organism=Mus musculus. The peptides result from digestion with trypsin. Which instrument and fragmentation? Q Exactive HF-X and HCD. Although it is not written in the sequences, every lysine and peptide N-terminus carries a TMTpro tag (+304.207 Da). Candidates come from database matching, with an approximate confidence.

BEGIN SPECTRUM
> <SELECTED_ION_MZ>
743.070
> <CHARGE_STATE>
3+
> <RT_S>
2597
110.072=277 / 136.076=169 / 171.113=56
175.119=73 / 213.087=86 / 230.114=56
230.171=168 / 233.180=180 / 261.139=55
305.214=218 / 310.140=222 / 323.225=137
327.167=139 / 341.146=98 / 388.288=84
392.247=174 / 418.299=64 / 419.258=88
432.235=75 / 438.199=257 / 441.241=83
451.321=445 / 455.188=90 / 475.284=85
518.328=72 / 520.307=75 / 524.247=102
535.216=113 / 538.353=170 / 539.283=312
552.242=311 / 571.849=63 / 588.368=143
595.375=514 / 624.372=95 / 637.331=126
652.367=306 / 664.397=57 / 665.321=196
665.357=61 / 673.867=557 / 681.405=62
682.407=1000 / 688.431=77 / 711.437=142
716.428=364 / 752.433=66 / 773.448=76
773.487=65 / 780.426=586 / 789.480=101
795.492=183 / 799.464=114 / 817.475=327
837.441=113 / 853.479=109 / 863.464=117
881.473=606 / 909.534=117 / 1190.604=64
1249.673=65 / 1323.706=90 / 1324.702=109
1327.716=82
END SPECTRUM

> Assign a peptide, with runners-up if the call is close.
SM[Oxidation]LQTPPDQNLSGSK, 99%

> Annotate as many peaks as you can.
  451.321 y1 +K
  538.353 y2 +S
  595.375 y3 +G
  682.407 y4 +S
  795.492 y5 +L
  909.534 y6 +N
  1249.673 y9 +PDQ
  673.867 y10(2+) +P
  392.247 b1 +S
  539.283 b2 +M[Oxidation]
  652.367 b3 +L
  780.426 b4 +Q
  881.473 b5 +T
  1190.604 b8 +PPD
  664.397 y4-18
  665.357 y10-17(2+)
  475.284 b2-64
  588.368 b3-64
  716.428 b4-64
  817.475 b5-64
  863.464 b5-18
  624.372 a3
  752.433 a4
  853.479 a5
  213.087 internal PD
  230.114 internal QT
  310.140 internal PPD
  327.167 internal QTP
  341.146 internal PDQ
  438.199 internal PPDQ
  455.188 internal PDQN
  552.242 internal PPDQN
  305.214 tag ion

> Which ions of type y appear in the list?
y1, y2, y3, y4, y5, y6, y9 and y10.